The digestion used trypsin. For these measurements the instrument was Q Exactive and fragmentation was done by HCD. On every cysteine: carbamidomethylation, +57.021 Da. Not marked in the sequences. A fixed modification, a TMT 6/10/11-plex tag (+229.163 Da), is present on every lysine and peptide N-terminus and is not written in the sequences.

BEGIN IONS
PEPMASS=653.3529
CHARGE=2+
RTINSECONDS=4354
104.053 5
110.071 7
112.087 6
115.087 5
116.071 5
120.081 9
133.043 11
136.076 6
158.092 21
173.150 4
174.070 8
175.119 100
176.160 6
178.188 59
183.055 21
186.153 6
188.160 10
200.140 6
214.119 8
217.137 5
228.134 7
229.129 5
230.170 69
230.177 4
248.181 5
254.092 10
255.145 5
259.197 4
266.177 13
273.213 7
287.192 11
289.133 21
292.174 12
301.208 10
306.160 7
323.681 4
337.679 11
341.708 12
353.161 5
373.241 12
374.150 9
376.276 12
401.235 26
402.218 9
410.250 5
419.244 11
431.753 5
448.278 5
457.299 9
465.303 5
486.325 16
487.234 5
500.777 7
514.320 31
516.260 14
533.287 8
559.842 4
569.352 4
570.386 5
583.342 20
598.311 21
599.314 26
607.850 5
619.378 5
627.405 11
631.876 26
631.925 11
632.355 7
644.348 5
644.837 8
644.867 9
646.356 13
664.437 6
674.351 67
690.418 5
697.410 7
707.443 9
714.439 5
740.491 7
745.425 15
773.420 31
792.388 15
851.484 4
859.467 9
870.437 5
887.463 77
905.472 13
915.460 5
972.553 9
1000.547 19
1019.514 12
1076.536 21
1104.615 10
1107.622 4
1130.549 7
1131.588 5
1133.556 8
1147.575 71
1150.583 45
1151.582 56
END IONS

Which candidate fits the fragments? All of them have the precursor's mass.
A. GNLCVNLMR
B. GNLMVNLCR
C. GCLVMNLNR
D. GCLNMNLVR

The peptide is GNLCVNLMR (A).

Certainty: very high, 99%
Labelled peaks: 175.119 y1, 306.160 y2, 419.244 y3, 533.287 y4, 632.355 y5, 792.388 y6, 905.472 y7, 1019.514 y8, 287.192 b1, 401.235 b2, 514.320 b3, 674.351 b4, 773.420 b5, 887.463 b6, 1000.547 b7, 1131.588 b8, 158.092 y1-17, 289.133 y2-17, 402.218 y3-17, 516.260 y4-17, 870.437 b6-17, 259.197 a1, 373.241 a2, 486.325 a3, 646.356 a4, 745.425 a5, 859.467 a6, 972.553 a7, 644.348 prec-18^2, 644.837 prec-17^2, 374.150 int. CVN, 487.234 int. NLCV, 104.053 Imm-M, 112.087 Imm-R-17, 133.043 Imm-C(cam), 230.170 intact tag